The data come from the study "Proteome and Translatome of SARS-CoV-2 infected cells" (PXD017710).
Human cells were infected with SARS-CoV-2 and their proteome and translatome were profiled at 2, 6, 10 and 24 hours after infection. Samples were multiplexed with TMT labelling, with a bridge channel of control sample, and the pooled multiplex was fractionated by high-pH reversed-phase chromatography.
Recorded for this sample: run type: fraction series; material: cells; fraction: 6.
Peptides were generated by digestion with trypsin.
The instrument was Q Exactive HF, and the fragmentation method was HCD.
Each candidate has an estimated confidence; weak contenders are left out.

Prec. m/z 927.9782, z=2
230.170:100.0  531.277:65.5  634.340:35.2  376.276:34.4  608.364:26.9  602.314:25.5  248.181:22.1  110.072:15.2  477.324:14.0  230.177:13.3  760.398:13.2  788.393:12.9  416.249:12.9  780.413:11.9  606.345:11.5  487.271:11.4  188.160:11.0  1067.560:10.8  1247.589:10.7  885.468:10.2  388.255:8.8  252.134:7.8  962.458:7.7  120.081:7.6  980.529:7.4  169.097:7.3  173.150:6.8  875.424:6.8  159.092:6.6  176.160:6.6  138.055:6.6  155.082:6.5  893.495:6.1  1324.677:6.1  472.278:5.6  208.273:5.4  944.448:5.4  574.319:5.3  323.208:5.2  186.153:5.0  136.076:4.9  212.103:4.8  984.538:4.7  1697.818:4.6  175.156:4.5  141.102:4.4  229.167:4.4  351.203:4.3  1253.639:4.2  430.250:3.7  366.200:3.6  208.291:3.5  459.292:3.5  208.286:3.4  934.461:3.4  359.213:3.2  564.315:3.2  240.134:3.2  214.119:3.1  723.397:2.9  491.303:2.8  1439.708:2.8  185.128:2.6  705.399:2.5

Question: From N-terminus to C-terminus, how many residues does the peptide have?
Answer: Length: 12 residues.

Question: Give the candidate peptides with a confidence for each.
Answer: {"[TMT6plex]-WDAWSSLGDMTK[TMT6plex]": 0.99}

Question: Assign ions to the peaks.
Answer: imm. W at 159.092 | whole tag at 230.170 | y1+ at 376.276 | a1+ at 388.255 | b1+ at 416.249 | y2+ at 477.324 | b2+ at 531.277 | a3+ at 574.319 | b3+ at 602.314 | y3+ at 608.364 | y4+ at 723.397 | a4+ at 760.398 | y5+ at 780.413 | b4+ at 788.393 | b5+ at 875.424 | y6+ at 893.495 | a6+ at 934.461 | b6-H2O+ at 944.448 | b6+ at 962.458 | y7+ at 980.529 | y8+ at 1067.560 | b9+ at 1247.589 | y9+ at 1253.639 | y10+ at 1324.677 | y11+ at 1439.708

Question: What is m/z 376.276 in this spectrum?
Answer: m/z 376.276 is identified as y1+, representing the last residue (K), charge 1+.